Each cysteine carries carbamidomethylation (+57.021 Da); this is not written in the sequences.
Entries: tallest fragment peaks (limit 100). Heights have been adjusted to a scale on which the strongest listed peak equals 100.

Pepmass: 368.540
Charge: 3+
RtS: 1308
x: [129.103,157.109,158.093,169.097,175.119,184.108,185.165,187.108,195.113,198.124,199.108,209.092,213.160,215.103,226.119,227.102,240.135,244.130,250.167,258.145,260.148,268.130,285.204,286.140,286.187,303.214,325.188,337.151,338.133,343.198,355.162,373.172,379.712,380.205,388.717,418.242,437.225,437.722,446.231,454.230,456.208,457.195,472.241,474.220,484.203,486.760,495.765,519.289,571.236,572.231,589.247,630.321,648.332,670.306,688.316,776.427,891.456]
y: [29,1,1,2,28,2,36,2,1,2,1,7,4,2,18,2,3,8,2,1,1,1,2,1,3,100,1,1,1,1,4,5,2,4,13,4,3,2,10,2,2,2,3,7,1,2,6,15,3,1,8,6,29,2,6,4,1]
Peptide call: LVDKETDKR
Match probability: 0.99
Modifications: none | Chemical formula: C46H82N14O17 | Calculated monoisotopic mass: 1102.5982 Da | Neutral mass: 1102.598 Da | Stretches of unproven order: none
Peak identities:
- y1-H2O, 157.109
- y1-NH3, 158.093
- y1, 175.119
- a2, 185.165
- internal VD-CO, 187.108
- b2, 213.160
- internal VD, 215.103
- internal KE-H2O, 240.135
- internal DK, 244.130
- internal KE, 258.145
- y4++, 260.148
- y2-H2O, 285.204
- y2-NH3, 286.187
- y2, 303.214
- internal VDK, 343.198
- internal DKE-H2O, 355.162
- internal DKE, 373.172
- y6-H2O++, 379.712
- y6-NH3++, 380.205
- y6++, 388.717
- y3, 418.242
- y7-H2O++, 437.225
- y7-NH3++, 437.722
- y7++, 446.231
- internal VDKE, 472.241
- internal DKET, 474.220
- y8-H2O++, 486.760
- y8++, 495.765
- y4, 519.289
- y5-H2O, 630.321
- y5, 648.332
- y6, 776.427
- y7, 891.456

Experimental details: Taxonomy: Homo sapiens. Fragmentation by HCD.